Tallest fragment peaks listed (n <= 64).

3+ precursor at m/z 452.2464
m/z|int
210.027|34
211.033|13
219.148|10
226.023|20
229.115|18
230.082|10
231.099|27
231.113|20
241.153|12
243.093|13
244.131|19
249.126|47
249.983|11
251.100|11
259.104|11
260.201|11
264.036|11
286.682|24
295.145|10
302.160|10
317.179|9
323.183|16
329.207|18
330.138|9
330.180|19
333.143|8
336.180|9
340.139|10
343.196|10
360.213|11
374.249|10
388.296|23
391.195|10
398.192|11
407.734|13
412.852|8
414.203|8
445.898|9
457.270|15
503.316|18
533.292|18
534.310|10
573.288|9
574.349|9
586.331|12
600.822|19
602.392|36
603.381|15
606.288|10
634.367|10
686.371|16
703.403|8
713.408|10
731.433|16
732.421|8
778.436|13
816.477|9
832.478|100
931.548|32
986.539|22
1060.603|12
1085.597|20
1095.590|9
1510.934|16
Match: EFFVTEVDKLK
Probability: 99%
Calculated mass: 1353.7180 Da; Precursor mass error: -0.5 ppm; Matched intensity: 36%; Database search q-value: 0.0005; From protein: Cytochrome B pre-mRNA-processing protein 2 (CBP2, P03874); Protein's organism: Saccharomyces cerevisiae
Assignments: y7+ 832.478 | a2+ 249.126 | y5+ 602.392 | y8+ 931.548 | y3+ 388.296 | y4+ 503.316 | y6+ 731.433 | y8-H2O++ 457.270 | y7-H2O++ 407.734 | y9-H2O+ 1060.603 | y9+++ 360.213 | b2-H2O+ 259.104 | y2+ 260.201 | y6-H2O+ 713.408 | b5-H2O+ 606.288

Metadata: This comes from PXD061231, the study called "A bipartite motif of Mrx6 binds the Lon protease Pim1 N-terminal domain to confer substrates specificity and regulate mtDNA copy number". Sample source (organism): Saccharomyces cerevisiae. Sample conditions: material: mitochondria. The proteins were cleaved with trypsin. The mass spectrometer used for acquisition was impact II. Peaks come from MaxQuant's processed lists, in which most multiply charged fragments are given as 1+.